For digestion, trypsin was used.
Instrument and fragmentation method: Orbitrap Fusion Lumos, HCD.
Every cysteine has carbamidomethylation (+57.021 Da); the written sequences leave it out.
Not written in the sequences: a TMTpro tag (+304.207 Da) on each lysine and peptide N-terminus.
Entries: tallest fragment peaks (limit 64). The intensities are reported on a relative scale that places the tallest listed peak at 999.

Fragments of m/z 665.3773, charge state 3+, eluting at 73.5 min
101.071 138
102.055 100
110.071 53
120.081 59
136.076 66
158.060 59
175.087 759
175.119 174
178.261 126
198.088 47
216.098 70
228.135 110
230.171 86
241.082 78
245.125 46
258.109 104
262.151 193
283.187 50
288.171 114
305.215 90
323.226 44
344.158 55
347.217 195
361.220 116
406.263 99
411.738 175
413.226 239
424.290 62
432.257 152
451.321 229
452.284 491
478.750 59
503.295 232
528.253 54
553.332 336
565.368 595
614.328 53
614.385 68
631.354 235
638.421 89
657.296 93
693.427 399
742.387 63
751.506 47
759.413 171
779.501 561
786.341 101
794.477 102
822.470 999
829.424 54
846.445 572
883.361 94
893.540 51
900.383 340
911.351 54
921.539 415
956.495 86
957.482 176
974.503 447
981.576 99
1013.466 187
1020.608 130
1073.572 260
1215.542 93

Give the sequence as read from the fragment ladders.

Neutral precursor mass: 1993.110 Da, from m/z 665.3773 at charge 3+.

y ions in order from the C-terminus, measured from water plus a proton (19.018):
y1 175.119: +156.101 = R
y2 262.151: +87.032 = S
y3 361.220: +99.069 = V
y4 432.257: +71.037 = A
y5 503.295: +71.038 = A
y6 631.354: +128.059 = Q
y7 759.413: +128.059 = Q
y8 846.445: +87.032 = S
y9 974.503: +128.058 = Q
y10 1073.572: +99.069 = V
Difference between MH+ and the last y ion: 920.55 = a gap of unknown composition

b series, read from the N-terminus, starting from a proton (1.007):
b1 452.284: +451.277 = F with the terminal +304.21
b2 565.368: +113.084 = L/I
b3 693.427: +128.059 = Q
b4 822.470: +129.043 = E
b5 921.539: +99.069 = V
b6 1020.608: +99.069 = V

Sequence matched: FIQEVVQSQQAAVSR (theoretical mass 1993.092 Da). The steps do not tell L from I, so the letters chosen there are not shown by the ladders.

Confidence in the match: 90%
Fragment matches: 101.071 [Q immonium], 102.055 [E immonium], 120.081 [F immonium], 175.119 [y1], 198.088 [internal-QS-H2O], 216.098 [internal-QS], 228.135 [internal-VQ], 245.125 [y2-NH3], 258.109 [internal-QE], 262.151 [y2], 305.215 [whole tag], 344.158 [internal-QSQ], 361.220 [y3], 424.290 [a1], 432.257 [y4], 452.284 [b1], 478.750 [y9-H2O++], 503.295 [y5], 565.368 [b2], 614.328 [y6-NH3], 631.354 [y6], 693.427 [b3], 742.387 [y7-NH3], 759.413 [y7], 794.477 [a4], 822.470 [b4], 829.424 [y8-NH3], 846.445 [y8], 893.540 [a5], 921.539 [b5], 956.495 [y9-H2O], 957.482 [y9-NH3], 974.503 [y9], 1020.608 [b6], 1073.572 [y10]